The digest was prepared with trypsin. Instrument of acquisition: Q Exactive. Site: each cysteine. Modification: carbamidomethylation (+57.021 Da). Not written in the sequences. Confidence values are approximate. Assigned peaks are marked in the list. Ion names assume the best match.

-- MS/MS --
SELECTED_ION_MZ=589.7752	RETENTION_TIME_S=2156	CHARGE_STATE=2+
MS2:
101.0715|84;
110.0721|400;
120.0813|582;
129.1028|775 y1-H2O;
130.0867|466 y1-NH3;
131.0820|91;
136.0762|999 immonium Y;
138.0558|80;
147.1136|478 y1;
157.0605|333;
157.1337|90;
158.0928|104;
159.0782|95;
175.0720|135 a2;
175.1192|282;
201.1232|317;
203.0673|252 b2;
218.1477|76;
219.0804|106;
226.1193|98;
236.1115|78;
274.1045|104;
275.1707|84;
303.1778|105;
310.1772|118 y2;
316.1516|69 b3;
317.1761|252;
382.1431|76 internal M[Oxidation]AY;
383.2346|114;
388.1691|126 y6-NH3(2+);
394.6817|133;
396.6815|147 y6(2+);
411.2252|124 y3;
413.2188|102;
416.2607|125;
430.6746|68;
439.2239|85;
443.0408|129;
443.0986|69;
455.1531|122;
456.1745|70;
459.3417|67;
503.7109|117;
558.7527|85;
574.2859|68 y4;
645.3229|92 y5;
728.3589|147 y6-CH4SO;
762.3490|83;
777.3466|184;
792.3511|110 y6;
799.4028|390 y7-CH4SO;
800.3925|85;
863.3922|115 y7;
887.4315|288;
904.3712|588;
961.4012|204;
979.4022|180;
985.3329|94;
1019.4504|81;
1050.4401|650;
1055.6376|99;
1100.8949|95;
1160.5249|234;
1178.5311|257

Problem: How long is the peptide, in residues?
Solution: Its length is 10 residues.

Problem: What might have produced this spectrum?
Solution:
  SDIAM[Oxidation]AYTYK (prob. 99%)

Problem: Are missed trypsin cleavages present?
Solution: No site was missed.

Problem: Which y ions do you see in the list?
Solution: y1, y2, y3, y4, y5, y6 and y7.